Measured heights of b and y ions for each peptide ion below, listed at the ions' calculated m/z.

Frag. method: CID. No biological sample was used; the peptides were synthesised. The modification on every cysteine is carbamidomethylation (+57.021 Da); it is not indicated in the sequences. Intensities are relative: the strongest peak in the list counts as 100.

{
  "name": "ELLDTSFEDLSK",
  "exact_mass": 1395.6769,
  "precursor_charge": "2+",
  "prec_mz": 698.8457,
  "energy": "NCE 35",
  "msms": [
  {"m_z": 234.145, "rel": 21, "ion": "y2"},
  {"m_z": 243.134, "rel": 14, "ion": "b2"},
  {"m_z": 347.229, "rel": 7, "ion": "y3"},
  {"m_z": 356.218, "rel": 7, "ion": "b3"},
  {"m_z": 413.203, "rel": 2, "ion": "y7++"},
  {"m_z": 462.256, "rel": 30, "ion": "y4"},
  {"m_z": 463.727, "rel": 3, "ion": "y8++"},
  {"m_z": 471.245, "rel": 14, "ion": "b4"},
  {"m_z": 521.240, "rel": 3, "ion": "y9++"},
  {"m_z": 572.293, "rel": 11, "ion": "b5"},
  {"m_z": 577.782, "rel": 29, "ion": "y10++"},
  {"m_z": 591.298, "rel": 38, "ion": "y5"},
  {"m_z": 634.324, "rel": 5, "ion": "y11++"},
  {"m_z": 659.325, "rel": 10, "ion": "b6"},
  {"m_z": 738.367, "rel": 52, "ion": "y6"},
  {"m_z": 806.393, "rel": 3, "ion": "b7"},
  {"m_z": 825.399, "rel": 100, "ion": "y7"},
  {"m_z": 926.447, "rel": 77, "ion": "y8"},
  {"m_z": 935.436, "rel": 6, "ion": "b8"},
  {"m_z": 1041.474, "rel": 91, "ion": "y9"},
  {"m_z": 1050.463, "rel": 5, "ion": "b9"},
  {"m_z": 1154.558, "rel": 51, "ion": "y10"},
  {"m_z": 1163.547, "rel": 5, "ion": "b10"},
  {"m_z": 1250.579, "rel": 7, "ion": "b11"},
  {"m_z": 1267.642, "rel": 2, "ion": "y11"}
]
}

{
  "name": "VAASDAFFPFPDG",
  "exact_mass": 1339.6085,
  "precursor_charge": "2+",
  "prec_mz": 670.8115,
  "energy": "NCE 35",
  "msms": [
  {"m_z": 288.119, "rel": 45, "ion": "y3"},
  {"m_z": 435.187, "rel": 10, "ion": "y4"},
  {"m_z": 444.209, "rel": 12, "ion": "b5"},
  {"m_z": 515.246, "rel": 12, "ion": "b6"},
  {"m_z": 532.240, "rel": 100, "ion": "y5"},
  {"m_z": 662.314, "rel": 67, "ion": "b7"},
  {"m_z": 679.309, "rel": 90, "ion": "y6"},
  {"m_z": 809.383, "rel": 84, "ion": "b8"},
  {"m_z": 826.377, "rel": 14, "ion": "y7"},
  {"m_z": 897.414, "rel": 8, "ion": "y8"},
  {"m_z": 906.436, "rel": 8, "ion": "b9"},
  {"m_z": 1012.441, "rel": 2, "ion": "y9"},
  {"m_z": 1053.504, "rel": 65, "ion": "b10"},
  {"m_z": 1099.473, "rel": 2, "ion": "y10"},
  {"m_z": 1150.557, "rel": 6, "ion": "b11"}
]
}

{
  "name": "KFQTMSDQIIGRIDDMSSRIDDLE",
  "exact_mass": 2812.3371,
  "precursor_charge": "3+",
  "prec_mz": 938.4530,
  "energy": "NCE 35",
  "msms": [
  {"m_z": 276.171, "rel": 3, "ion": "b2"},
  {"m_z": 404.229, "rel": 2, "ion": "b3"},
  {"m_z": 419.692, "rel": 1, "ion": "b7++"},
  {"m_z": 505.277, "rel": 2, "ion": "b4"},
  {"m_z": 596.805, "rel": 1, "ion": "b10++"},
  {"m_z": 604.282, "rel": 2, "ion": "y5"},
  {"m_z": 625.316, "rel": 1, "ion": "b11++"},
  {"m_z": 636.317, "rel": 5, "ion": "b5"},
  {"m_z": 703.366, "rel": 6, "ion": "b12++"},
  {"m_z": 704.817, "rel": 1, "ion": "y12++"},
  {"m_z": 723.349, "rel": 2, "ion": "b6"},
  {"m_z": 760.384, "rel": 4, "ion": "y6"},
  {"m_z": 782.867, "rel": 4, "ion": "y13++"},
  {"m_z": 811.378, "rel": 15, "ion": "y14++"},
  {"m_z": 817.422, "rel": 34, "ion": "b14++"},
  {"m_z": 838.376, "rel": 19, "ion": "b7"},
  {"m_z": 847.416, "rel": 9, "ion": "y7"},
  {"m_z": 867.920, "rel": 15, "ion": "y15++"},
  {"m_z": 874.935, "rel": 55, "ion": "b15++"},
  {"m_z": 924.462, "rel": 6, "ion": "y16++"},
  {"m_z": 966.435, "rel": 2, "ion": "b8"},
  {"m_z": 988.491, "rel": 46, "ion": "y17++"},
  {"m_z": 1027.488, "rel": 3, "ion": "b18++"},
  {"m_z": 1046.005, "rel": 7, "ion": "y18++"},
  {"m_z": 1065.488, "rel": 49, "ion": "y9"},
  {"m_z": 1079.519, "rel": 5, "ion": "b9"},
  {"m_z": 1089.521, "rel": 33, "ion": "y19++"},
  {"m_z": 1105.538, "rel": 3, "ion": "b19++"},
  {"m_z": 1155.041, "rel": 35, "ion": "y20++"},
  {"m_z": 1162.080, "rel": 3, "ion": "b20++"},
  {"m_z": 1180.515, "rel": 24, "ion": "y10"},
  {"m_z": 1192.603, "rel": 6, "ion": "b10"},
  {"m_z": 1205.565, "rel": 58, "ion": "y21++"},
  {"m_z": 1219.594, "rel": 5, "ion": "b21++"},
  {"m_z": 1249.625, "rel": 2, "ion": "b11"},
  {"m_z": 1269.594, "rel": 31, "ion": "y22++"},
  {"m_z": 1277.107, "rel": 7, "ion": "b22++"},
  {"m_z": 1295.542, "rel": 5, "ion": "y11"},
  {"m_z": 1333.649, "rel": 10, "ion": "b23++"},
  {"m_z": 1343.128, "rel": 100, "ion": "y23++"},
  {"m_z": 1405.726, "rel": 1, "ion": "b12"},
  {"m_z": 1408.626, "rel": 4, "ion": "y12"},
  {"m_z": 1621.749, "rel": 3, "ion": "y14"}
]
}

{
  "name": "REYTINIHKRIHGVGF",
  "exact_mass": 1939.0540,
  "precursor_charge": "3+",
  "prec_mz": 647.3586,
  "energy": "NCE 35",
  "msms": [
  {"m_z": 223.108, "rel": 10, "ion": "y2"},
  {"m_z": 379.198, "rel": 2, "ion": "y4"},
  {"m_z": 457.272, "rel": 5, "ion": "y8++"},
  {"m_z": 514.270, "rel": 12, "ion": "b8++"},
  {"m_z": 516.257, "rel": 20, "ion": "y5"},
  {"m_z": 525.801, "rel": 24, "ion": "y9++"},
  {"m_z": 550.262, "rel": 10, "ion": "b4"},
  {"m_z": 578.317, "rel": 22, "ion": "b9++"},
  {"m_z": 582.343, "rel": 5, "ion": "y10++"},
  {"m_z": 629.341, "rel": 15, "ion": "y6"},
  {"m_z": 639.365, "rel": 7, "ion": "y11++"},
  {"m_z": 656.368, "rel": 22, "ion": "b10++"},
  {"m_z": 663.346, "rel": 10, "ion": "b5"},
  {"m_z": 712.910, "rel": 22, "ion": "b11++"},
  {"m_z": 777.389, "rel": 34, "ion": "b6"},
  {"m_z": 781.439, "rel": 100, "ion": "b12++"},
  {"m_z": 785.442, "rel": 24, "ion": "y7"},
  {"m_z": 809.950, "rel": 22, "ion": "b13++"},
  {"m_z": 827.962, "rel": 12, "ion": "y14++"},
  {"m_z": 859.484, "rel": 12, "ion": "b14++"},
  {"m_z": 887.995, "rel": 7, "ion": "b15++"},
  {"m_z": 890.473, "rel": 37, "ion": "b7"},
  {"m_z": 892.484, "rel": 12, "ion": "y15++"},
  {"m_z": 913.537, "rel": 34, "ion": "y8"},
  {"m_z": 1027.532, "rel": 5, "ion": "b8"},
  {"m_z": 1050.596, "rel": 15, "ion": "y9"}
]
}

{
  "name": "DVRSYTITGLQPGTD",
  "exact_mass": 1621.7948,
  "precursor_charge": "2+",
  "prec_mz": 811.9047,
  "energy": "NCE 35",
  "msms": [
  {"m_z": 371.204, "rel": 14, "ion": "b3"},
  {"m_z": 389.167, "rel": 45, "ion": "y4"},
  {"m_z": 517.225, "rel": 12, "ion": "y5"},
  {"m_z": 553.796, "rel": 1, "ion": "b10++"},
  {"m_z": 617.825, "rel": 1, "ion": "b11++"},
  {"m_z": 621.299, "rel": 3, "ion": "b5"},
  {"m_z": 630.309, "rel": 2, "ion": "y6"},
  {"m_z": 666.351, "rel": 2, "ion": "b12++"},
  {"m_z": 687.331, "rel": 6, "ion": "y7"},
  {"m_z": 694.862, "rel": 4, "ion": "b13++"},
  {"m_z": 704.857, "rel": 3, "ion": "y13++"},
  {"m_z": 722.347, "rel": 5, "ion": "b6"},
  {"m_z": 745.386, "rel": 28, "ion": "b14++"},
  {"m_z": 754.391, "rel": 9, "ion": "y14++"},
  {"m_z": 788.378, "rel": 16, "ion": "y8"},
  {"m_z": 835.431, "rel": 18, "ion": "b7"},
  {"m_z": 901.463, "rel": 4, "ion": "y9"},
  {"m_z": 936.479, "rel": 10, "ion": "b8"},
  {"m_z": 993.500, "rel": 3, "ion": "b9"},
  {"m_z": 1002.510, "rel": 3, "ion": "y10"},
  {"m_z": 1106.584, "rel": 26, "ion": "b10"},
  {"m_z": 1234.643, "rel": 100, "ion": "b11"},
  {"m_z": 1252.606, "rel": 3, "ion": "y12"}
]
}

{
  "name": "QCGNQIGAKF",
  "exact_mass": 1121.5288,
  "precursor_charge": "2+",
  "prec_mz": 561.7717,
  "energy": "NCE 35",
  "msms": [
  {"m_z": 166.086, "rel": 12, "ion": "y1"},
  {"m_z": 268.166, "rel": 33, "ion": "y5++"},
  {"m_z": 289.096, "rel": 15, "ion": "b2"},
  {"m_z": 294.181, "rel": 61, "ion": "y2"},
  {"m_z": 332.195, "rel": 3, "ion": "y6++"},
  {"m_z": 346.118, "rel": 4, "ion": "b3"},
  {"m_z": 365.218, "rel": 18, "ion": "y3"},
  {"m_z": 389.216, "rel": 6, "ion": "y7++"},
  {"m_z": 417.727, "rel": 6, "ion": "y8++"},
  {"m_z": 422.240, "rel": 100, "ion": "y4"},
  {"m_z": 460.161, "rel": 12, "ion": "b4"},
  {"m_z": 479.232, "rel": 35, "ion": "b9++"},
  {"m_z": 497.742, "rel": 72, "ion": "y9++"},
  {"m_z": 535.324, "rel": 67, "ion": "y5"},
  {"m_z": 588.219, "rel": 21, "ion": "b5"},
  {"m_z": 663.382, "rel": 18, "ion": "y6"},
  {"m_z": 701.304, "rel": 64, "ion": "b6"},
  {"m_z": 758.325, "rel": 62, "ion": "b7"},
  {"m_z": 777.425, "rel": 28, "ion": "y7"},
  {"m_z": 829.362, "rel": 68, "ion": "b8"},
  {"m_z": 834.447, "rel": 44, "ion": "y8"},
  {"m_z": 957.457, "rel": 14, "ion": "b9"},
  {"m_z": 994.477, "rel": 7, "ion": "y9"}
]
}

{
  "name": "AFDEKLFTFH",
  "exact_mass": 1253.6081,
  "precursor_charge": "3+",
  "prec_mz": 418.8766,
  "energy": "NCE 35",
  "msms": [
  {"m_z": 219.113, "rel": 12, "ion": "b2"},
  {"m_z": 332.676, "rel": 1, "ion": "y5++"},
  {"m_z": 334.140, "rel": 3, "ion": "b3"},
  {"m_z": 352.684, "rel": 1, "ion": "b6++"},
  {"m_z": 396.724, "rel": 1, "ion": "y6++"},
  {"m_z": 404.193, "rel": 4, "ion": "y3"},
  {"m_z": 461.245, "rel": 10, "ion": "y7++"},
  {"m_z": 518.759, "rel": 100, "ion": "y8++"},
  {"m_z": 551.261, "rel": 2, "ion": "y4"},
  {"m_z": 592.293, "rel": 10, "ion": "y9++"}
]
}

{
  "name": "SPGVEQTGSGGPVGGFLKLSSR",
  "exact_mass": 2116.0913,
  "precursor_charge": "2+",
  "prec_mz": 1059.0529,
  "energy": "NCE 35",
  "msms": [
  {"m_z": 349.183, "rel": 4, "ion": "y3"},
  {"m_z": 462.267, "rel": 7, "ion": "y4"},
  {"m_z": 470.225, "rel": 2, "ion": "b5"},
  {"m_z": 580.843, "rel": 2, "ion": "y11++"},
  {"m_z": 590.362, "rel": 9, "ion": "y5"},
  {"m_z": 598.283, "rel": 3, "ion": "b6"},
  {"m_z": 681.380, "rel": 3, "ion": "y14++"},
  {"m_z": 699.331, "rel": 2, "ion": "b7"},
  {"m_z": 703.446, "rel": 10, "ion": "y6"},
  {"m_z": 709.891, "rel": 2, "ion": "y15++"},
  {"m_z": 756.352, "rel": 2, "ion": "b8"},
  {"m_z": 760.415, "rel": 3, "ion": "y16++"},
  {"m_z": 824.444, "rel": 7, "ion": "y17++"},
  {"m_z": 828.423, "rel": 1, "ion": "b18++"},
  {"m_z": 843.384, "rel": 2, "ion": "b9"},
  {"m_z": 850.515, "rel": 4, "ion": "y7"},
  {"m_z": 888.966, "rel": 10, "ion": "y18++"},
  {"m_z": 900.406, "rel": 2, "ion": "b10"},
  {"m_z": 907.536, "rel": 9, "ion": "y8"},
  {"m_z": 928.481, "rel": 2, "ion": "b20++"},
  {"m_z": 938.500, "rel": 10, "ion": "y19++"},
  {"m_z": 957.427, "rel": 6, "ion": "b11"},
  {"m_z": 964.557, "rel": 28, "ion": "y9"},
  {"m_z": 967.010, "rel": 100, "ion": "y20++"},
  {"m_z": 1015.537, "rel": 16, "ion": "y21++"},
  {"m_z": 1153.548, "rel": 5, "ion": "b13"},
  {"m_z": 1160.679, "rel": 16, "ion": "y11"},
  {"m_z": 1210.570, "rel": 1, "ion": "b14"},
  {"m_z": 1217.700, "rel": 12, "ion": "y12"},
  {"m_z": 1267.591, "rel": 1, "ion": "b15"},
  {"m_z": 1274.722, "rel": 19, "ion": "y13"},
  {"m_z": 1361.754, "rel": 11, "ion": "y14"},
  {"m_z": 1414.660, "rel": 2, "ion": "b16"},
  {"m_z": 1418.775, "rel": 24, "ion": "y15"},
  {"m_z": 1519.823, "rel": 19, "ion": "y16"},
  {"m_z": 1527.744, "rel": 4, "ion": "b17"},
  {"m_z": 1647.881, "rel": 6, "ion": "y17"},
  {"m_z": 1655.839, "rel": 5, "ion": "b18"},
  {"m_z": 1768.923, "rel": 3, "ion": "b19"},
  {"m_z": 1776.924, "rel": 6, "ion": "y18"},
  {"m_z": 1855.955, "rel": 2, "ion": "b20"},
  {"m_z": 1933.014, "rel": 1, "ion": "y20"},
  {"m_z": 1942.987, "rel": 2, "ion": "b21"}
]
}

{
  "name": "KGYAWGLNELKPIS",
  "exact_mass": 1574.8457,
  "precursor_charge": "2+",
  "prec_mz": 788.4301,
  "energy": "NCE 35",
  "msms": [
  {"m_z": 316.187, "rel": 33, "ion": "y3"},
  {"m_z": 349.187, "rel": 1, "ion": "b3"},
  {"m_z": 420.224, "rel": 5, "ion": "b4"},
  {"m_z": 444.282, "rel": 8, "ion": "y4"},
  {"m_z": 510.251, "rel": 2, "ion": "b9++"},
  {"m_z": 557.366, "rel": 7, "ion": "y5"},
  {"m_z": 578.822, "rel": 1, "ion": "y10++"},
  {"m_z": 606.303, "rel": 11, "ion": "b5"},
  {"m_z": 630.840, "rel": 2, "ion": "b11++"},
  {"m_z": 663.325, "rel": 2, "ion": "b6"},
  {"m_z": 679.367, "rel": 15, "ion": "b12++"},
  {"m_z": 686.408, "rel": 2, "ion": "y6"},
  {"m_z": 695.872, "rel": 3, "ion": "y12++"},
  {"m_z": 735.909, "rel": 59, "ion": "b13++"},
  {"m_z": 776.409, "rel": 7, "ion": "b7"},
  {"m_z": 800.451, "rel": 2, "ion": "y7"},
  {"m_z": 890.452, "rel": 5, "ion": "b8"},
  {"m_z": 913.535, "rel": 2, "ion": "y8"},
  {"m_z": 970.557, "rel": 10, "ion": "y9"},
  {"m_z": 1019.495, "rel": 18, "ion": "b9"},
  {"m_z": 1132.579, "rel": 41, "ion": "b10"},
  {"m_z": 1156.636, "rel": 5, "ion": "y10"},
  {"m_z": 1227.673, "rel": 2, "ion": "y11"},
  {"m_z": 1260.674, "rel": 100, "ion": "b11"},
  {"m_z": 1447.758, "rel": 4, "ion": "y13"}
]
}